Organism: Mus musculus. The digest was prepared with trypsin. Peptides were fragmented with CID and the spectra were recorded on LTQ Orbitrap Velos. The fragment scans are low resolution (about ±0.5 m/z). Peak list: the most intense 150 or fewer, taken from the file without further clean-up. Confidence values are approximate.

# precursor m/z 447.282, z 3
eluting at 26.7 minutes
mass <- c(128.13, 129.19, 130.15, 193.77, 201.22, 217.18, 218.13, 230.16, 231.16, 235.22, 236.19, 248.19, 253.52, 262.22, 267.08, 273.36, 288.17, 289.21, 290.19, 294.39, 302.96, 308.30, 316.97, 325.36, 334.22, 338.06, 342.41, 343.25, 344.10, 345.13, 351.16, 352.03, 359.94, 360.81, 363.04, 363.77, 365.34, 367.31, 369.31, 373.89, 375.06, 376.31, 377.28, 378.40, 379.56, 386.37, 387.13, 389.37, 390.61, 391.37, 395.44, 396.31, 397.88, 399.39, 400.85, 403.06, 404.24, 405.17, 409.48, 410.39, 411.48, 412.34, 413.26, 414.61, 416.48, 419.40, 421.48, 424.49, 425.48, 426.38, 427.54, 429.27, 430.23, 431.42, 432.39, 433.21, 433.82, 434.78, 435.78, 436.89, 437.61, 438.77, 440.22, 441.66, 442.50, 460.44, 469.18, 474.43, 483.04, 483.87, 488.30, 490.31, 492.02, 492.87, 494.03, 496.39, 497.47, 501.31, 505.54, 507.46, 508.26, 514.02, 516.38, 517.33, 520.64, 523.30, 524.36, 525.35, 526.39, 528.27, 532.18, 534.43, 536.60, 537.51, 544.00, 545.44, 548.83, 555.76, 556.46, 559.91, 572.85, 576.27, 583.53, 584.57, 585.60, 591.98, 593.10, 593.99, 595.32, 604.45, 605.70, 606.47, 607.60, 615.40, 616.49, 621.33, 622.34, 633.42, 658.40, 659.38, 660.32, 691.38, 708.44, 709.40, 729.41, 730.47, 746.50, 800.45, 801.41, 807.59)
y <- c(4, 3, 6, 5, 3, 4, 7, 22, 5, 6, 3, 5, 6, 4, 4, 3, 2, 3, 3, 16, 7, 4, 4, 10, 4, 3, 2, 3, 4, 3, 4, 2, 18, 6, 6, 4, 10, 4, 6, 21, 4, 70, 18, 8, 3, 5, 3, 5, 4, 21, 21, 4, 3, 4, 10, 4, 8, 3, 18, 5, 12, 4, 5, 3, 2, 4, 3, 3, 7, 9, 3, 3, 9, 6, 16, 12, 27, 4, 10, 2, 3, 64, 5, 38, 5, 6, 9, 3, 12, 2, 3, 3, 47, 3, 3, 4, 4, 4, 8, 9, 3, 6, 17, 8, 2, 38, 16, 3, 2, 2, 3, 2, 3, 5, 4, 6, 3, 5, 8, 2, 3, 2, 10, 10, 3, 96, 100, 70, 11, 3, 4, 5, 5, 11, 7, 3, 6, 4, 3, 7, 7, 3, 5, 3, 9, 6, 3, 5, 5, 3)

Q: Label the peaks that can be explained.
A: y1+ 376.31, y2+ 523.30, y4+ 708.44, b4+ 746.50, b4++ 373.89, b5++ 409.48, b6++ 483.04, b2-NH3+ 516.38, b3-NH3+ 615.40, prec-H2O+++ 441.66, y1+ isotope 377.28, b2-NH3+ isotope 517.33, y2+ isotope 524.36

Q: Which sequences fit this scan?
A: [TMT6plex]-RFVNAFK[TMT6plex]
Estimated confidence: almost certain

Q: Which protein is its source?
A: Glycoprotein-N-acetylgalactosamine 3-beta-galactosyltransferase 1 (C1galt1, Q9JJ06), residues 222 to 228.